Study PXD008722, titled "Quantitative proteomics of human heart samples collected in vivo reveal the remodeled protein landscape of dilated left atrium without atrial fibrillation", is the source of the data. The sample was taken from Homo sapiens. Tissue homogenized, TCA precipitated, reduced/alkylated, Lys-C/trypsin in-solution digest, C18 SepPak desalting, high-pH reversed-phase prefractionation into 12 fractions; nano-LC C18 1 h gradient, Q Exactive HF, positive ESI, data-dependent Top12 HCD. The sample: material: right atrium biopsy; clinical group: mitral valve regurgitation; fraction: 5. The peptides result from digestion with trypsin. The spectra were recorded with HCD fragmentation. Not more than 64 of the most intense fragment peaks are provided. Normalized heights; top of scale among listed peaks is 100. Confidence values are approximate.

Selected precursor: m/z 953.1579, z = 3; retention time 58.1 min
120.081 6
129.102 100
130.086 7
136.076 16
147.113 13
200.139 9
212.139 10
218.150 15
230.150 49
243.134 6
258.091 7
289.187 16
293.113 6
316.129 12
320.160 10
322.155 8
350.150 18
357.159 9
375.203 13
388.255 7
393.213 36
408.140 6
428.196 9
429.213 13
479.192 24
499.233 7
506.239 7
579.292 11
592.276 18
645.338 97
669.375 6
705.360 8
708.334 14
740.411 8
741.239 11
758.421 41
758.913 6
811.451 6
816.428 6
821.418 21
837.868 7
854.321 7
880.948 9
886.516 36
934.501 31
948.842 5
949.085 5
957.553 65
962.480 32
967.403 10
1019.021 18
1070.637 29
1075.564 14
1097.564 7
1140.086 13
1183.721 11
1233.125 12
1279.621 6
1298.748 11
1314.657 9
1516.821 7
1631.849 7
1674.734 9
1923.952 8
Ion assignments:
129.10: y1-H2O+
645.34: y6+
957.55: y9+
230.15: b2+
758.42: y7+
886.52: y8+
393.21: b3+
962.48: y17++
934.50: b7+
1070.64: y10+
479.19: int(YWE)
821.42: b6+
592.28: int(YWEL)
1019.02: y18++
350.15: int(YW)
289.19: y3+
136.08: immonium Y
218.15: y2+
1075.56: y19++
708.33: b5+
375.20: b3-H2O+
147.11: y1+
1140.09: y20++
429.21: int(WEL)
316.13: int(WE)
1233.13: y21++
1298.75: y12+
1183.72: y11+
579.29: b4+
212.14: b2-H2O+
1314.66: y22++
200.14: y2-H2O+
357.16: int(PC(cam)V)
880.95: y16++
1674.73: b13+
428.20: int(PC(cam)VA)
322.16: int(YW-CO)
1923.95: y17+
130.09: y1-NH3+
1631.85: y15+
388.26: y4+
837.87: b13++
499.23: int(PC(cam)VAA)
1097.56: b8+
1516.82: y14+
258.09: int(PC(cam))
408.14: int(YED)
293.11: int(YE)
758.91: y14++
243.13: int(EL)
816.43: y15++
Peptide matches:
* TKYWELIYEDSMDLIAKLPC(cam)VAAK | 99%
Elemental formula: C131H205N29O38S2; Monoisotopic mass: 2856.4442 Da; Cleavages seen: 20 of 23; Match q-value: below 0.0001